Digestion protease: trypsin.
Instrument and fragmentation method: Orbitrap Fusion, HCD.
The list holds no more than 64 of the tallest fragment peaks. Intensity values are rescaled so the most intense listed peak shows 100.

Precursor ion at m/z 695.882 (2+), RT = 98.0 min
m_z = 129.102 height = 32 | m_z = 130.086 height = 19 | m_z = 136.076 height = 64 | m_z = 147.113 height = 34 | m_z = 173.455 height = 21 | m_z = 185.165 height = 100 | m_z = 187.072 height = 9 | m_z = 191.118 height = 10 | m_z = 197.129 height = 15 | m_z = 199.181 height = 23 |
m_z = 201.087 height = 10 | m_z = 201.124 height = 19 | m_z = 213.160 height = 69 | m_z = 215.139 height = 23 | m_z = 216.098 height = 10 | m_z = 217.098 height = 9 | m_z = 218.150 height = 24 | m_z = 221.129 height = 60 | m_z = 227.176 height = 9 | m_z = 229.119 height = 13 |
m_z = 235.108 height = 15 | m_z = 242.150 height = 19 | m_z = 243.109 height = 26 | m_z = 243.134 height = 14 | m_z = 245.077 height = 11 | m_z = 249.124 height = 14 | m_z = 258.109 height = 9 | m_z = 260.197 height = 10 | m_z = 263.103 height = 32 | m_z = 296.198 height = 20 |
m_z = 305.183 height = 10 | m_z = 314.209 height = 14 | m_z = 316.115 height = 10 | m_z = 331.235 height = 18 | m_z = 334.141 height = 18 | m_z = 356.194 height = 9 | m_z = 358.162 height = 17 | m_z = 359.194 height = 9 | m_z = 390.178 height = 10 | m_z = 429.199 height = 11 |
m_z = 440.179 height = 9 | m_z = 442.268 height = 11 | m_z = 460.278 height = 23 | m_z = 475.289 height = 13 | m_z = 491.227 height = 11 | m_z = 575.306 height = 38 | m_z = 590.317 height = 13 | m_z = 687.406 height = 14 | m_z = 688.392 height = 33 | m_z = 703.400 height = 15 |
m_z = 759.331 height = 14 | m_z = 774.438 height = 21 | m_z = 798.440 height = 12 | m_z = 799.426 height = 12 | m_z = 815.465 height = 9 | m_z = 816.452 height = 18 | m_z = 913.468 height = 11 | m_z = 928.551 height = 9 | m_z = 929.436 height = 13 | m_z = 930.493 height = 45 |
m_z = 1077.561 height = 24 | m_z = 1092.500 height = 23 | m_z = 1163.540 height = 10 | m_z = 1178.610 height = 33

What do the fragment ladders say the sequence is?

Precursor at m/z 695.882 and 2+, hence neutral mass 1389.749 Da.

y series, C-terminal end first, starting from the mass of water plus a proton (19.018):
y1 147.113: +128.095 = K
y2 218.150: +71.037 = A
y3 331.235: +113.085 = L/I
y4 460.278: +129.043 = E
y5 575.306: +115.028 = D
y6 688.392: +113.086 = L/I
y8 930.493: +242.101 = possibly N + Q (order not shown)
y9 1077.561: +147.068 = F
y10 1178.610: +101.049 = T
Spacing between the final y ion and MH+: 212.15 = possibly L/I + V (order not shown)

Starting from a proton (1.007), the b series reads from the N-terminus:
b2 213.160: +212.153 = possibly L/I + V (order not shown)
b3 314.209: +101.049 = T

Combined: [gap 212.153]TF[gap 242.101]LDELAK. These steps give only the mass of each gap. L = Leu or Ile.

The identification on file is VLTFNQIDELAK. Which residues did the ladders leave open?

212.153 = VL (calculated 212.152)
242.101 = NQ (calculated 242.102)
Whole peptide: calculated 1389.750 Da, measured 1389.749.

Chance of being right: 0.99
Peak labels: 129.102 -> y1-H2O | 130.086 -> y1-NH3 | 147.113 -> y1 | 185.165 -> a2 | 197.129 -> internal LT-H2O | 201.124 -> y2-NH3 | 213.160 -> b2 | 215.139 -> internal LT | 218.150 -> y2 | 221.129 -> internal TF-CO | 229.119 -> internal ID | 242.150 -> internal QI | 243.109 -> internal NQ | 243.134 -> internal EL | 245.077 -> internal DE | 249.124 -> internal TF | 296.198 -> b3-H2O | 314.209 -> b3 | 331.235 -> y3 | 356.194 -> internal NQI | 358.162 -> internal IDE | 390.178 -> internal FNQ | 429.199 -> internal DELA | 442.268 -> y4-H2O | 460.278 -> y4 | 491.227 -> internal TFNQ | 575.306 -> y5 | 688.392 -> y6 | 930.493 -> y8 | 1077.561 -> y9 | 1178.610 -> y10